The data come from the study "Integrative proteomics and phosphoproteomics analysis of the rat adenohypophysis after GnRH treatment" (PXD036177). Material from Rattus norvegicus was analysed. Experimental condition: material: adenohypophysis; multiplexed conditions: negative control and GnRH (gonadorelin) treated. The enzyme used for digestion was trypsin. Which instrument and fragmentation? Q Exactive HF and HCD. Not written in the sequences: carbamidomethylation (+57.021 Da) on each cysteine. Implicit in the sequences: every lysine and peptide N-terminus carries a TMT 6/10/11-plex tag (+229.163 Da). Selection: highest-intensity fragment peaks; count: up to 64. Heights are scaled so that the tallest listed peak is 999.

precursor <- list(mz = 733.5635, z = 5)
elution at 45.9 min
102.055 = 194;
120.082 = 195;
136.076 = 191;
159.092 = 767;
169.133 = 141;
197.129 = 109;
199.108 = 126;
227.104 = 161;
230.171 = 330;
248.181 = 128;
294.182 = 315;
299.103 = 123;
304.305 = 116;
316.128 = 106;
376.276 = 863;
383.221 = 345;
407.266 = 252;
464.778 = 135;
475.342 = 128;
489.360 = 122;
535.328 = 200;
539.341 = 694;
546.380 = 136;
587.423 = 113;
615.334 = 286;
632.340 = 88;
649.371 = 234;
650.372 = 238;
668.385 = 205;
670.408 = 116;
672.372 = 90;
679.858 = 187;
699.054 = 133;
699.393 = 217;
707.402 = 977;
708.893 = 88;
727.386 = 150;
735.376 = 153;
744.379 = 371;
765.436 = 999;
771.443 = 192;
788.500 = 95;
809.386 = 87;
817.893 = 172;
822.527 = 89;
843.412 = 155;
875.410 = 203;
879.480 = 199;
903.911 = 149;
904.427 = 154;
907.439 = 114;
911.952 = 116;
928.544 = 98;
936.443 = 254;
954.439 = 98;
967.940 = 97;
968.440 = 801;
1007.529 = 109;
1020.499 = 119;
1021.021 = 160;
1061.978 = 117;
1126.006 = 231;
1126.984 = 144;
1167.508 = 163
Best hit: KPEDWDEEM[+15.9949]DGEWEPPVIQNPEYK
Chance of being right: 0.99
Modifications: oxidation on M9 | Chemical formula: C156[13C]12H246N33[15N]3O53S | Calculated monoisotopic mass: 3662.7695 Da | Mass error: +3.2 ppm | Share of listed intensity explained: 73% | Backbone bonds with an ion: 17 of 23 | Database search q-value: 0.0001 | Taxon: Rattus norvegicus | Order not shown by the fragments: P2-E3, W5-D6, W13-E14, P15-I18
Peak annotations:
ion	m/z
immonium E	102.055
immonium Y	136.076
immonium W	159.092
internal PV-CO	169.133
internal PV	197.129
internal PE-CO	199.108
internal PE	227.104
whole tag	230.171
internal PPV	294.182
internal EW	316.128
y1	376.276
y4++	383.221
b3++	407.266
b4++	464.778
internal PPVIQ	535.328
y2	539.341
b1	587.423
b6++	615.334
internal PPVIQN	649.371
y3-H2O	650.372
y3	668.385
b7++	679.858
y10++	707.402
b8-H2O++	735.376
b8++	744.379
y4	765.436
b9-NH3++	809.386
b9++	817.893
b10++	875.410
y5	879.480
b11++	903.911
b4	928.544
b12++	968.440
y6	1007.529
b14++	1126.006